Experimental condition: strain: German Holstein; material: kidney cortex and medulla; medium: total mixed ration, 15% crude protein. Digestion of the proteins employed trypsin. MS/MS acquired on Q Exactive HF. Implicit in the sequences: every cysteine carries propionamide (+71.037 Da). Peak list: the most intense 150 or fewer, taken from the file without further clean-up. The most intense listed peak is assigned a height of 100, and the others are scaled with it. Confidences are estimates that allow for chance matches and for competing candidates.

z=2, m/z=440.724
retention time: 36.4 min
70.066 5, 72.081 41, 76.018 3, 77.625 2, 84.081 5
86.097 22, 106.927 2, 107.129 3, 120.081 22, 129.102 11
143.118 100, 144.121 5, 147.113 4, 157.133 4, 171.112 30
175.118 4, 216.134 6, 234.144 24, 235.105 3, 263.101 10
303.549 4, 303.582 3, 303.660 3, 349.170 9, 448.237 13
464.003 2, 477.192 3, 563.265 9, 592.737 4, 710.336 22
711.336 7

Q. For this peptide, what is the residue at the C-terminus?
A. Lysine (K).

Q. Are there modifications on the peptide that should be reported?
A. No modification to report.

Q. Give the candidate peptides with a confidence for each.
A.
- AVFDVDSK (confidence 99%)

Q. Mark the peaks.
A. [(147.113, "y1"), (234.144, "y2"), (349.170, "y3"), (448.237, "y4"), (563.265, "y5"), (710.336, "y6"), (171.112, "b2"), (129.102, "y1-H2O"), (216.134, "y2-H2O"), (143.118, "a2"), (235.105, "FD-CO internal"), (263.101, "FD internal"), (72.081, "V immonium"), (84.081, "K-NH3 immonium"), (120.081, "F immonium"), (144.121, "a2 13C"), (711.336, "y6 13C")]